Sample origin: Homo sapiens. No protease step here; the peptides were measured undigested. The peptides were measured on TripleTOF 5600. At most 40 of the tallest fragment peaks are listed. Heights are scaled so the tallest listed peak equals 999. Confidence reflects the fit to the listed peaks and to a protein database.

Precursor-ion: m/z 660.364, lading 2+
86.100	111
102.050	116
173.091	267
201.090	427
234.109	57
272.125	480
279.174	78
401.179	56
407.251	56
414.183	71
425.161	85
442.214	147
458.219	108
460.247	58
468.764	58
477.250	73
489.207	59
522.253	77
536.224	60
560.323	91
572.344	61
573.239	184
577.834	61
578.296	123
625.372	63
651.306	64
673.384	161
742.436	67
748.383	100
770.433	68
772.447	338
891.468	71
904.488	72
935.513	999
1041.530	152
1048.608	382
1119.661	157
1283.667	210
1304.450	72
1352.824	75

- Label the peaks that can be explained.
  173.09 a2, 201.09 b2, 272.13 b3, 279.17 y2, 407.25 int. RHL, 560.32 y9^2+, 673.38 y5, 748.38 b7, 772.45 y6, 904.49 b8, 935.51 y7, 1041.53 b9, 1048.61 y8

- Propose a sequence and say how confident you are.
  AEAIYVTRHLF (prob. 99%)

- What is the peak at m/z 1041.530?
  At m/z 1041.530: b9, corresponding to the first 9 residues (AEAIYVTRH), charge 1+.